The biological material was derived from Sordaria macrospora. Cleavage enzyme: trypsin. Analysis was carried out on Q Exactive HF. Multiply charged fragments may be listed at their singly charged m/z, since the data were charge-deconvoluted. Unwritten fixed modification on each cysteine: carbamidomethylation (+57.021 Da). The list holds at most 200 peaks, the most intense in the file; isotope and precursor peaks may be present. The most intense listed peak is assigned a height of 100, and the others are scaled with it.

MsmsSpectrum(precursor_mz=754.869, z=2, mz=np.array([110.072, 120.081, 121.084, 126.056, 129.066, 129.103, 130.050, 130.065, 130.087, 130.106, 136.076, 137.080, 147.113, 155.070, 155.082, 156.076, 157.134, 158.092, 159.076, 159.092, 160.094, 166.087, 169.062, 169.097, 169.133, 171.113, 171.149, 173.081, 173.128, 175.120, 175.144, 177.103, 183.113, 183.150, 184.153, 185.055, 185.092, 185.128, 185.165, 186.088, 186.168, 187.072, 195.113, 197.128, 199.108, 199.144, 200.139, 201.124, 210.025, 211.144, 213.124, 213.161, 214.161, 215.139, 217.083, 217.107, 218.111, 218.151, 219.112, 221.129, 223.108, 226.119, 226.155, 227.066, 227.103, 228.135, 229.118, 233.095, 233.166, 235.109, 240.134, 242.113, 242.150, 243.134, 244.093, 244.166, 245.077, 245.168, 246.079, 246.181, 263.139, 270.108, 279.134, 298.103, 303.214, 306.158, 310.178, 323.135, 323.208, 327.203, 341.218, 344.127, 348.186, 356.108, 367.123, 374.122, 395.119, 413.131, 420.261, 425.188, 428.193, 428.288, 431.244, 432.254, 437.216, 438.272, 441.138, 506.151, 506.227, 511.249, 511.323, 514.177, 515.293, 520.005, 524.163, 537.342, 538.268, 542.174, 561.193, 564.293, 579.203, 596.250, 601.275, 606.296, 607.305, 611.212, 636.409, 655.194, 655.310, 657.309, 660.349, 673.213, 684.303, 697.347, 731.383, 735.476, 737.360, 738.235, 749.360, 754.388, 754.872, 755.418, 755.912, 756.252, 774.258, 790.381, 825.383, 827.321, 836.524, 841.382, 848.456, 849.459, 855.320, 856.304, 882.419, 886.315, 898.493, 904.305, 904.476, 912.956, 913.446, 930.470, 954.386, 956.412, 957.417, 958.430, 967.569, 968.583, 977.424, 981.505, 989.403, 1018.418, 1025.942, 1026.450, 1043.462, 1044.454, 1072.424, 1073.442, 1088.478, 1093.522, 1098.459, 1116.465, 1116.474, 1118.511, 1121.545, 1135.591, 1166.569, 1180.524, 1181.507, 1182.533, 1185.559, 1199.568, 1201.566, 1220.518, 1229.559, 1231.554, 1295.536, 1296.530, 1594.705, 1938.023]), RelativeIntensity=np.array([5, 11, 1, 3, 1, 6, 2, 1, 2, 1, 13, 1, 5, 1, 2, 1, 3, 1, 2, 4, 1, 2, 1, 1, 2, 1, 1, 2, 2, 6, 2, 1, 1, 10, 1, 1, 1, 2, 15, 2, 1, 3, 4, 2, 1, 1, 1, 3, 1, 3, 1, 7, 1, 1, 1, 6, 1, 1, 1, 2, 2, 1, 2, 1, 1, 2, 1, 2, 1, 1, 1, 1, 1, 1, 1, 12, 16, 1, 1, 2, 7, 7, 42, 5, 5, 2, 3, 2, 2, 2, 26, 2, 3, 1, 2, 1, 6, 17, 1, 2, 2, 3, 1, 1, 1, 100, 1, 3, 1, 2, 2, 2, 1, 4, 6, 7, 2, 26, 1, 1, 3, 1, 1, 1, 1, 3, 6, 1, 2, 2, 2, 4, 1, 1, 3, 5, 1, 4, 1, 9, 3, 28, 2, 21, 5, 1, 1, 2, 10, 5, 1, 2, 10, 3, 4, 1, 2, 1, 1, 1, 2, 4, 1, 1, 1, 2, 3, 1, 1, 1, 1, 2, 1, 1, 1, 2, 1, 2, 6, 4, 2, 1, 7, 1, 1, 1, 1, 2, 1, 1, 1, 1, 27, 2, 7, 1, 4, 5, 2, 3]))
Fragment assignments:
y_1: 147.113
y_2: 244.166
y_3: 341.218
y_4: 438.272
y_5: 537.342
y_6: 636.409
y_7: 735.476
y_8: 836.524
y_9: 967.569
b_2: 169.062
b_3: 298.103
b_4: 413.131
b_5: 542.174
b_6: 673.213
b_7: 774.258
y_1-18: 129.103
y_1-17: 130.087
y_2-18: 226.155
y_3-18: 323.208
y_4-18: 420.261
b_4-18: 395.119
b_5-18: 524.163
b_8-18: 855.320
b_8-17: 856.304
b_9-18: 954.386
a_3: 270.108
a_5: 514.177
p^2: 754.872
internal GE-28: 159.076
internal VP-28: 169.133
internal VV-28: 171.149
internal TV-28: 173.128
internal TV-18: 183.113
internal GE: 187.072
internal PP: 195.113
internal VP: 197.128
internal VV: 199.144
internal TV: 201.124
internal ED-28: 217.083
internal ED-18: 227.066
internal MT: 233.095
internal ED: 245.077
internal EDE-18: 356.108
internal EDE: 374.122
y_2 iso1: 245.168
internal ED iso1: 246.079
Shortlist:
- (-17.03)-QGEDEMTVVVPPPK (prob. 99%)
Elemental formula: C66H105N15O23S | Matched intensity: 43% | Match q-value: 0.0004 | Taxon: Sordaria macrospora | Precursor neutral mass: 1507.723 Da